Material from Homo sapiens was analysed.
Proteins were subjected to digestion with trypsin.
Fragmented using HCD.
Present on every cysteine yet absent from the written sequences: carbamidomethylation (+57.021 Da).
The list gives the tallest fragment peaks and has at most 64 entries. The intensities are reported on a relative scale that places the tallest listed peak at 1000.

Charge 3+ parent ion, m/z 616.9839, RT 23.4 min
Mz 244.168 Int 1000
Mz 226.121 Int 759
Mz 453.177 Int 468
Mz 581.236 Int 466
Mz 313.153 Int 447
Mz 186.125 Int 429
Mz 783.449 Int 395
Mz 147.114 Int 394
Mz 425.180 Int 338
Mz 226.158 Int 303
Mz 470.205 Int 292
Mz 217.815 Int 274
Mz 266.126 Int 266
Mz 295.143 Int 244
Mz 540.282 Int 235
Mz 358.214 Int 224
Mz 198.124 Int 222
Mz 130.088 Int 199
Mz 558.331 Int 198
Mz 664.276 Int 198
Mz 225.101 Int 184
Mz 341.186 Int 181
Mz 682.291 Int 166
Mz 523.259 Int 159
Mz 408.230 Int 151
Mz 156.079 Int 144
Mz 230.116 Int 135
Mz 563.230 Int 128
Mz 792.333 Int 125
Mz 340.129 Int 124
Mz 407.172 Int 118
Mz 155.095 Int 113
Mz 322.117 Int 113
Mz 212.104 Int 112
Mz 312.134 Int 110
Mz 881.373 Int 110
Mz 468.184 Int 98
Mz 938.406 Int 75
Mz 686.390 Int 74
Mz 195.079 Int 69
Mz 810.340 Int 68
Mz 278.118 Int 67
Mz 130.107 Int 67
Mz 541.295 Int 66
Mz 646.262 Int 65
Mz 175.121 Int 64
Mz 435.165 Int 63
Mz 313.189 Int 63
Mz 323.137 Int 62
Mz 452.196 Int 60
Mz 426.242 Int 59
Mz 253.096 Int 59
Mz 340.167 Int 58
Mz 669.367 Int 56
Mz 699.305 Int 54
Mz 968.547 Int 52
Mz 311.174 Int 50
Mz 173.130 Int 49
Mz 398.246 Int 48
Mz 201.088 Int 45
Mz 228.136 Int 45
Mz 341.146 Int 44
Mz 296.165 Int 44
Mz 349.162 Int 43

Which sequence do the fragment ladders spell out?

The precursor m/z of 616.9839 at charge 3+ translates to a neutral mass of 1847.930 Da.

With water plus a proton (19.018) as the starting point, the y ladder from the C-terminus reads:
y1 147.114: +128.096 = K
y2 244.168: +97.054 = P
y3 358.214: +114.046 = N
y5 558.331: +200.117 = a gap that may be L/I + S, or T + V (this step gives no order)
y6 686.390: +128.059 = Q
y7 783.449: +97.059 = P
y9 968.547: +185.098 = a gap that may be A + N, or G + K, or G + Q (this step gives no order)
Interval from the last y ion to the full peptide (MH+): 880.39 = unidentified residues

Start at 1.007 (a proton) and follow the b series from the N-terminus:
b2 201.088: +200.081 = a gap that may be A + E (this step gives no order)
b4 453.177: +252.089 = a gap that may be D + H (this step gives no order)
b5 581.236: +128.059 = Q
b6 682.291: +101.055 = T
b7 810.340: +128.049 = Q
b8 881.373: +71.033 = A
b9 938.406: +57.033 = G

From b 938.406, y 783.449 and the neutral mass: 128.09 = K

Combined: [gap 200.081][gap 252.089]QTQAGKPQ[gap 200.117]NPK. These steps give only the mass of each gap.

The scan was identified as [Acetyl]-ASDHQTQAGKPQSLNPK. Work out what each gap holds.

- [Acetyl]-AS: calculated 200.080, observed 200.081
- DH: calculated 252.086, observed 252.089
- SL: calculated 200.116, observed 200.117
Calculated mass 1847.913 Da; observed 1847.930 Da.

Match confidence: near certain
Matched peaks:
mz,ion
147.11,y1
244.17,y2
358.21,y3
558.33,y5
686.39,y6
783.45,y7
968.55,y9
201.09,b2
453.18,b4
581.24,b5
682.29,b6
810.34,b7
881.37,b8
938.41,b9
130.09,y1-NH3
226.16,y2-H2O
341.19,y3-NH3
541.30,y5-NH3
669.37,y6-NH3
435.17,b4-H2O
563.23,b5-H2O
664.28,b6-H2O
792.33,b7-H2O
425.18,a4
186.13,internal GK
198.12,internal PQ-CO
212.10,internal NP
225.10,internal DH-CO
226.12,internal PQ
228.14,internal LN
230.12,internal QT
253.10,internal DH
266.13,internal HQ
295.14,internal PQS-H2O
313.15,internal PQS
322.12,internal SDH-H2O
340.13,internal SDH
426.24,internal PQSL
540.28,internal PQSLN